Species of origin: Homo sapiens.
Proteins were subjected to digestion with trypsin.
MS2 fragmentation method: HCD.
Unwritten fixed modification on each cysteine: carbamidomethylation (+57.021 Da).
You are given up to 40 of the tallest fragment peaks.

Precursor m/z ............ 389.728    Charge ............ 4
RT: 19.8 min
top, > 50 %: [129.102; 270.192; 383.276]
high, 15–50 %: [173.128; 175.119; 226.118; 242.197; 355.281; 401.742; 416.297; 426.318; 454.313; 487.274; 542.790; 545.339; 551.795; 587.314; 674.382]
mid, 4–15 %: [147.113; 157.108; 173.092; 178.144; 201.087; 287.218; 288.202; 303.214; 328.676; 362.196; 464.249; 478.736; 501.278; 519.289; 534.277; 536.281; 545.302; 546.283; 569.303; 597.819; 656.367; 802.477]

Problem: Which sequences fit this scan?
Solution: RLIAEGNKEELRK, probability 0.99

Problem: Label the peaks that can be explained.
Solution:
129.102 → y1-H2O
147.113 → y1
173.092 → internal-AE-CO
201.087 → internal-AE
242.197 → a2
270.192 → b2
303.214 → y2
355.281 → a3
383.276 → b3
401.742 → y6²⁺
416.297 → y3
426.318 → a4
454.313 → b4
487.274 → y8²⁺
542.790 → y9-H2O²⁺
545.339 → y4
551.795 → y9²⁺
587.314 → y10²⁺
656.367 → y5-H2O
674.382 → y5
802.477 → y6

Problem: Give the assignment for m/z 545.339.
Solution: The m/z 545.339 peak is y4, meaning the last 4 residues (ELRK), charge 1+.

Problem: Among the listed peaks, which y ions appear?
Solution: y1, y2, y3, y4, y5, y6, y8, y9 and y10.